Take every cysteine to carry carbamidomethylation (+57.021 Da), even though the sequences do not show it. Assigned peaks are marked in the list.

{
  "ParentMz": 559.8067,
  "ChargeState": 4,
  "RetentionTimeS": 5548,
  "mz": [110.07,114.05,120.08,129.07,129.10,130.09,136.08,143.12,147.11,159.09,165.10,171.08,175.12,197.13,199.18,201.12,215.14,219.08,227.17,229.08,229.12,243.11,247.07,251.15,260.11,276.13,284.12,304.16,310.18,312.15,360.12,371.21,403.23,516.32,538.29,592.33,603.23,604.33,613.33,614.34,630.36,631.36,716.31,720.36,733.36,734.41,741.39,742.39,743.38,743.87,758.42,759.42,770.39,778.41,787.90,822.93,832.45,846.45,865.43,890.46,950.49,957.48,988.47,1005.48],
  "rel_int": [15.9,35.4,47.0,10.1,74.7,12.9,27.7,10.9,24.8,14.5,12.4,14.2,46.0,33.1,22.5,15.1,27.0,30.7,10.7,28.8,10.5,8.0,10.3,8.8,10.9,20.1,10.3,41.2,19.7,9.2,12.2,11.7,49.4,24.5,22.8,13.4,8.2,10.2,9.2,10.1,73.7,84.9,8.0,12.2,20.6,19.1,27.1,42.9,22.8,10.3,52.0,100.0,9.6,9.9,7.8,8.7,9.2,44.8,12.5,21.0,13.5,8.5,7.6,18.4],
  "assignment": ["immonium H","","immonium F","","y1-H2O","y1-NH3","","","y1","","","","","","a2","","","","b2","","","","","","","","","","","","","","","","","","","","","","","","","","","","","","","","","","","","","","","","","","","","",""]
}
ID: LLVASNQGSLHIVHLSEGSFK (prob. 60%)
Observed mass: 2235.198 Da

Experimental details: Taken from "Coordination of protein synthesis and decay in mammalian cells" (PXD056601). The specimen is from Mus musculus. The sample was digested using trypsin. Instrument = Orbitrap Exploris 480; fragmentation = HCD.